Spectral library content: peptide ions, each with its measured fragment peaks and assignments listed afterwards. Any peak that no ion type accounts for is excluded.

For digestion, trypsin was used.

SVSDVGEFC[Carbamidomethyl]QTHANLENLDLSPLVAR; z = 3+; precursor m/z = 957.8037
203.067 <222>(int(SD)) 211.145 <49>(int(PL)) 246.156 <329>(y2) 256.129 <55>(b3-H2O)
274.140 <343>(b3) 284.124 <107>(int(VSD-H2O)) 302.135 <218>(int(VSD)) 345.225 <116>(y3)
371.156 <548>(b4-H2O) 389.166 <629>(b4) 470.227 <233>(b5-H2O) 555.361 <758>(y5)
642.394 <702>(y6) 755.476 <999>(y7) 870.508 <866>(y8) 983.591 <329>(y9)
1097.630 <559>(y10) 1226.673 <353>(y11) 1339.756 <183>(y12) 1347.569 <58>(b12)
1453.800 <346>(y13) 1524.833 <307>(y14) 1525.848 <338>(y14 isotope)
Estimated probability: 0.99